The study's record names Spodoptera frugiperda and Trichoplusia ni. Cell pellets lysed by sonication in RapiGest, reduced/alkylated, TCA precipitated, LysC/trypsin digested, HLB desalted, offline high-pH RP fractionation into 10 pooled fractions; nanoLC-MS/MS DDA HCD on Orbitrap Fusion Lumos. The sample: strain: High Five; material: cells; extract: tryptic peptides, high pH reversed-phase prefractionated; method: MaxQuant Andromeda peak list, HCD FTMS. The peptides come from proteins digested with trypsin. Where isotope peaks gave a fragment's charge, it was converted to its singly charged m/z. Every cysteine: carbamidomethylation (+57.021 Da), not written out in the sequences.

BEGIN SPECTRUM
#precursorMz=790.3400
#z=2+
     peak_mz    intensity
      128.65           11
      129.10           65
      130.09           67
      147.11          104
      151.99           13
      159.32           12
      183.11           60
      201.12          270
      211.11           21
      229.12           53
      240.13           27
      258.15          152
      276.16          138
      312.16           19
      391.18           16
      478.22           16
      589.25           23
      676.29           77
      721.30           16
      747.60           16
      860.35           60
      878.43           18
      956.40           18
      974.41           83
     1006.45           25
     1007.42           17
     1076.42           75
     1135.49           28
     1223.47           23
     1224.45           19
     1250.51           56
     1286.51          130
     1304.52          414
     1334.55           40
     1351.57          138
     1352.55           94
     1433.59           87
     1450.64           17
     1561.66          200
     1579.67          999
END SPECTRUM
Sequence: EVTDEERDQSDEK
Est. probability: 0.99
Close rivals: none
Chemical formula: C61H98N18O31 | Error: +0.6 ppm | Share of listed intensity explained: 83% | Bond coverage: 11 of 12 | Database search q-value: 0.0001 | Order not shown by the fragments: E6-R7
Labelled peaks:
m/z 147.11: y1 +K
m/z 276.16: y2 +E
m/z 391.18: y3 +D
m/z 478.22: y4 +S
m/z 721.30: y6 +DQ
m/z 1006.45: y8 +ER
m/z 1135.49: y9 +E
m/z 1250.51: y10 +D
m/z 1351.57: y11 +T
m/z 676.29: y11 2+
m/z 1450.64: y12 +V
m/z 229.12: b2 +EV
m/z 974.41: b8
m/z 1304.52: b11 +QSD
m/z 1433.59: b12 +E
m/z 129.10: y1-H2O
m/z 130.09: y1-NH3
m/z 258.15: y2-H2O
m/z 589.25: y5-NH3
m/z 1334.55: y11-NH3
m/z 211.11: b2-H2O
m/z 312.16: b3-H2O
m/z 956.40: b8-H2O
m/z 1286.51: b11-H2O
m/z 201.12: a2
m/z 1579.67: p